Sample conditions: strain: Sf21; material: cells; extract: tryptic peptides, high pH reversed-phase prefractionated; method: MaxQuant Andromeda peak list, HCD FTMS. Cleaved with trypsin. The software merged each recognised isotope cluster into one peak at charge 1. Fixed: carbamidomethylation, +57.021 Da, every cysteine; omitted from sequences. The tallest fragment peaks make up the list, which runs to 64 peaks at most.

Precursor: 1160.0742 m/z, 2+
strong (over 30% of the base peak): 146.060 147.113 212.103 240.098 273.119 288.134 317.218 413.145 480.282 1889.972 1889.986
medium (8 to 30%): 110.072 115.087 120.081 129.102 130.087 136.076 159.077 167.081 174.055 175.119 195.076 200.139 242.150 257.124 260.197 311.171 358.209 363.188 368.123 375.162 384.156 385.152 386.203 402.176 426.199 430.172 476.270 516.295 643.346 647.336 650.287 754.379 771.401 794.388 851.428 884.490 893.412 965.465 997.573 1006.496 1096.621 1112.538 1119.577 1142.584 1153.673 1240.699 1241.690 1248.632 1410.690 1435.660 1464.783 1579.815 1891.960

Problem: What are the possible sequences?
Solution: NPW[Dioxidation]PNVDSHSGVLLQYYGLK
ID confidence: 90%

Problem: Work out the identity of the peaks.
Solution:
* 147.11 = y1+
* 260.20 = y2+
* 317.22 = y3+
* 480.28 = y4+
* 643.35 = y5+
* 771.40 = y6+
* 884.49 = y7+
* 997.57 = y8+
* 1240.70 = y11+
* 1464.78 = y13+
* 1579.82 = y14+
* 1889.97 = y17+
* 212.10 = b2+
* 430.17 = b3+
* 1435.66 = b13+
* 129.10 = y1-H2O+
* 130.09 = y1-NH3+
* 754.38 = y6-NH3+
* 195.08 = b2-NH3+
* 413.15 = b3-NH3+
* 402.18 = a3+
* 242.15 = int LQ
* 311.17 = int PNV
* 384.16 = int YYG
* 426.20 = int PNVD
* 650.29 = int PNVDSH
* 110.07 = imm(H)
* 136.08 = imm(Y)